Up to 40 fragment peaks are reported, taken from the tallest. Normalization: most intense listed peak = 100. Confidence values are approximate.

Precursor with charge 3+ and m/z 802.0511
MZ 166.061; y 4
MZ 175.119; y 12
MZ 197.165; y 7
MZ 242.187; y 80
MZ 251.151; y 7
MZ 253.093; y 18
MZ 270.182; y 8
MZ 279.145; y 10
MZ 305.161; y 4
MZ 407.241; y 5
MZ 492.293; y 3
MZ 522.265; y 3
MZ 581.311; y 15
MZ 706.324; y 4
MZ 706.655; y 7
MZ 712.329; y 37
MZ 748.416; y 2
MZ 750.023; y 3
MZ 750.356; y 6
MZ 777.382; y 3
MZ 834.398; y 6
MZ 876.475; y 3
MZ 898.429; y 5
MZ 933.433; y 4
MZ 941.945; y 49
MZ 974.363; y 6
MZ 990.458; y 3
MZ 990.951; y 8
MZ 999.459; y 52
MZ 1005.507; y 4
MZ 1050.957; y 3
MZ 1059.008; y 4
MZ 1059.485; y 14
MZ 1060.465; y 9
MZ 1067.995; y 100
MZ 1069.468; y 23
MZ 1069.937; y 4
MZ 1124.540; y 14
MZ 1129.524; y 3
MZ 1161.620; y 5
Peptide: [Carbamyl]-IIHDSQNNYDREQQQGLFR (80%); alternatively none of these (20%)
Measured neutral mass: 2403.131 Da
Identified fragments:
1067.995: y17^2
242.187: a2
999.459: y16^2
941.945: y15^2
712.329: y17^3
253.093: int HD
581.311: y9^2
1124.540: y18^2
1059.485: y17-17^2
175.119: y1
270.182: b2
990.951: y16-17^2
251.151: int IH
834.398: y13^2
750.356: y18^3 isotope
1161.620: y9
898.429: y14^2
407.241: b3
1005.507: y8
933.433: y15-17^2
305.161: y2-17
876.475: y7
777.382: y12^2
990.458: y16-18^2
750.023: y18^3
492.293: y4
522.265: b4
748.416: y6

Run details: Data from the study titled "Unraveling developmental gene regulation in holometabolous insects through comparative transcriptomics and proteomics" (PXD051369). Derived from Bombyx mori. Recorded for this sample: material: whole animal; time: egg, freshly laid (white); stage: egg. Protease: trypsin. Fragment spectra were generated by HCD and measured on Orbitrap Exploris 480.